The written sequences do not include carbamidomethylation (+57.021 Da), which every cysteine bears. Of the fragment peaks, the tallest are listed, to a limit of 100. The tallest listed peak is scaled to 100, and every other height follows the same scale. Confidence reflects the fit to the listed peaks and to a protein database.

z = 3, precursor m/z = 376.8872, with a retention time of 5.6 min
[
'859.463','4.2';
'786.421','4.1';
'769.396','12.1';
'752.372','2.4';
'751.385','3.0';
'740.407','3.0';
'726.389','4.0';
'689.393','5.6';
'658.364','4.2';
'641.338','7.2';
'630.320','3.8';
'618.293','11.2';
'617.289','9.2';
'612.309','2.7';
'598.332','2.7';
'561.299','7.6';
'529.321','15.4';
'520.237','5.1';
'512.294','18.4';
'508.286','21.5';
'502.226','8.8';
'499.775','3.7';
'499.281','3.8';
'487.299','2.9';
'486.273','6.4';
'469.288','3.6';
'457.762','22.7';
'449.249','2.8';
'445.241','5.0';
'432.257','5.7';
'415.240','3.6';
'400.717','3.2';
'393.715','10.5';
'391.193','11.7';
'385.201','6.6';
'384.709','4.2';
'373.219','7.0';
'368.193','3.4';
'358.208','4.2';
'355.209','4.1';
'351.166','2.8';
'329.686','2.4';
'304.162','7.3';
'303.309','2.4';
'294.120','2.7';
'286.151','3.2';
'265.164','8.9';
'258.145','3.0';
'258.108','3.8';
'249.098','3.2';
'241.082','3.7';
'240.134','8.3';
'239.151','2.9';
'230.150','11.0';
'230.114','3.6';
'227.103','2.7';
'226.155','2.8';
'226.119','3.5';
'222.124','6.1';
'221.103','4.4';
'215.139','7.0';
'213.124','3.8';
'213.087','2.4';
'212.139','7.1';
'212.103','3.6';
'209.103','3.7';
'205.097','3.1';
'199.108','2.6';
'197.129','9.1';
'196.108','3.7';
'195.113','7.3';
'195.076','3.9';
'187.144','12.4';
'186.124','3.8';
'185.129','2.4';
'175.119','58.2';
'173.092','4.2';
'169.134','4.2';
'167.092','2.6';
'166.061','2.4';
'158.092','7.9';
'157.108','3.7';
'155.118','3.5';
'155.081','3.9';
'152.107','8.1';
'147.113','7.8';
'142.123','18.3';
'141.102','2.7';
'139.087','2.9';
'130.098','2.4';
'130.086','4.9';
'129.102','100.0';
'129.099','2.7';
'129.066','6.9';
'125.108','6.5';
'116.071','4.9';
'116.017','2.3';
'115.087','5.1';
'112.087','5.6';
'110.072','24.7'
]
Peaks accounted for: 175.119 -> y1, 529.321 -> y4, 265.164 -> y4 2+, 658.364 -> y5, 329.686 -> y5 2+, 786.421 -> y6, 393.715 -> y6 2+, 457.762 -> y7 2+, 508.286 -> y8 2+, 215.139 -> b2, 157.108 -> y1-H2O, 158.092 -> y1-NH3, 415.240 -> y3-NH3, 512.294 -> y4-NH3, 641.338 -> y5-NH3, 769.396 -> y6-NH3, 384.709 -> y6-H2O 2+, 385.201 -> y6-NH3 2+, 449.249 -> y7-NH3 2+, 499.281 -> y8-H2O 2+, 499.775 -> y8-NH3 2+, 197.129 -> b2-H2O, 187.144 -> a2, 355.209 -> PTR internal, 358.208 -> TKQ internal, 112.087 -> imm. R-NH3
Top candidate: LTKQEPTRR
Conf.: 99%
PTMs: none | Formula: C47H85N17O15 | Mass error: -1.2 ppm | Explained intensity: 36% | Backbone bonds with an ion: 6 of 8 | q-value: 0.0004 | Source protein: High mobility group nucleosome-binding domain-containing protein 3 (Hmgn3, Q9DCB1) | Position in protein: 18-26 | Organism: Mus musculus | Neutral mass: 1127.640 Da | Order taken from the database: P6-R8

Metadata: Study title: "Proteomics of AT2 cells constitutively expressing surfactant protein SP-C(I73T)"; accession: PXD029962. Sample: Mus musculus. Conditions of this sample: strain: C57BL/6J; material: isolated lung alveolar type 2 cells; genotype: wild type (WT/CreERT). Peptides were generated by digestion with trypsin. Fragmentation by HCD; spectra measured on Q Exactive HF.